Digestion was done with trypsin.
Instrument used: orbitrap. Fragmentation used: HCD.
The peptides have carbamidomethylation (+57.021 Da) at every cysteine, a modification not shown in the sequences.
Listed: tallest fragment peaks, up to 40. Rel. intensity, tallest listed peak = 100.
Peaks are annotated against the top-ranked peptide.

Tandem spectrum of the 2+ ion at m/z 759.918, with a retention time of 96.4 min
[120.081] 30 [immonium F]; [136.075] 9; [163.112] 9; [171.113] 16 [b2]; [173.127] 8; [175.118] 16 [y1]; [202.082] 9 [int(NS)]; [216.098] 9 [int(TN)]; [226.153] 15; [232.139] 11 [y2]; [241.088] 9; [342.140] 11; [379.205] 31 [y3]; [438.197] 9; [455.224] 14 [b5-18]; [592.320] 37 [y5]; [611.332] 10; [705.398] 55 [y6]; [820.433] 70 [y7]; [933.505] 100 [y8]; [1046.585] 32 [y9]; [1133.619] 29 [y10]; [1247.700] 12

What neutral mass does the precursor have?
With 1.00728 as the proton mass, (m/z − 1.00728) × 2 = 1517.821 Da.

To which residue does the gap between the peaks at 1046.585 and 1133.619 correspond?
Taking the difference yields 87.034, in agreement with serine (S), residue mass 87.032.

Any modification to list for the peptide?
None.

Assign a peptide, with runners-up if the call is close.
LGTNSLLDINVFGR - secure

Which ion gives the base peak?
The peak at m/z 933.505 is assigned to y8, which represents the last 8 residues (LDINVFGR), charge 1+.

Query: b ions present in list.
b2.

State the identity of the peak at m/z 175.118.
The peak at m/z 175.118 is the ion y1, which here means the last residue (R), charge 1+.

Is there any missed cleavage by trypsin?
No site was missed.